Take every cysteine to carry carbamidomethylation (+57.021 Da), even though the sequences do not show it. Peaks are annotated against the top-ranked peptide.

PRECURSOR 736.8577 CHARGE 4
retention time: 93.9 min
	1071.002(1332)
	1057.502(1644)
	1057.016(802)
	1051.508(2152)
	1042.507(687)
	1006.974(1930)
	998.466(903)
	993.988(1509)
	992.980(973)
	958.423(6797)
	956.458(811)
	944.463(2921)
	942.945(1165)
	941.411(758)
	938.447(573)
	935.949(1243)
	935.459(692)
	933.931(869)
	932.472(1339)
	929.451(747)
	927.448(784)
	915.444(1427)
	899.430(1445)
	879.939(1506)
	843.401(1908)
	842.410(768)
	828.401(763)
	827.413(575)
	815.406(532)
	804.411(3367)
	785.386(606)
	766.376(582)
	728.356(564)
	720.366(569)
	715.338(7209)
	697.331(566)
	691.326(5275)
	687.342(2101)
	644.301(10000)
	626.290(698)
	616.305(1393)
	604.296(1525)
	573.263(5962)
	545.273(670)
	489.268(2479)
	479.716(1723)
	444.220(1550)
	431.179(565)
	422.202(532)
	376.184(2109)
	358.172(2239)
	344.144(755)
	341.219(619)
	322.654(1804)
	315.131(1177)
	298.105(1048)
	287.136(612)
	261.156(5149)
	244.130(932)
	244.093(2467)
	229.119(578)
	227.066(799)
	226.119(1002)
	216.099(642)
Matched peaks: y2 +NK at 261.156; y3 +D at 376.184; y4 +L at 489.268; y5 +D at 604.296; y6 +S at 691.326; y7 +L at 804.411; y8 +Q at 932.472; y13++ at 766.376; y15++ +NL at 879.939; y16++ +E at 944.463; y17++ +V at 993.988; y18++ +D at 1051.508; b4 at 444.220; b5 +E at 573.263; b5++ at 287.136; b6 +A at 644.301; b6++ at 322.654; b7 +A at 715.338; b7++ at 358.172; b8 +Q at 843.401; b8++ at 422.202; b9 +D at 958.423; b9++ at 479.716; b10 +V at 1057.502; b14++ at 785.386; b15++ +N at 842.410; b16++ +N at 899.430; b17++ +S at 942.945; b18++ +Q at 1006.974; b19++ +Q at 1071.002; y2-NH3 at 244.130; y8-NH3 at 915.444; y16-H2O++ at 935.459; y16-NH3++ at 935.949; b6-H2O at 626.290; b7-H2O at 697.331; b17-H2O++ at 933.931; b18-NH3++ at 998.466; a6 at 616.305; a7 at 687.342; a8 at 815.406; internal SQ at 216.099; internal VE at 229.119; internal QD at 244.093; internal AQD at 315.131; internal DVE at 344.144; internal SDLD at 431.179
Top candidate: RSAEEAAQDVENLRNNSQQLSDLDNK
Est. probability: 0.99
Modifications: none
Chemical formula: C117H194N40O49
Intensity explained: 88%
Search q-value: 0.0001
From protein: Nuclear anchorage protein 1 (anc-1, Q9N4M4)
Residues whose order the peaks leave open: R1-E4, N12-L13, N25-K26

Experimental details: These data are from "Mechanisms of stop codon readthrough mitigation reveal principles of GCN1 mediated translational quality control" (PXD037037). The study covers Caenorhabditis elegans and Homo sapiens. Proteins were cut into peptides with trypsin. Spectra were acquired by HCD fragmentation; the instrument was Q Exactive HF.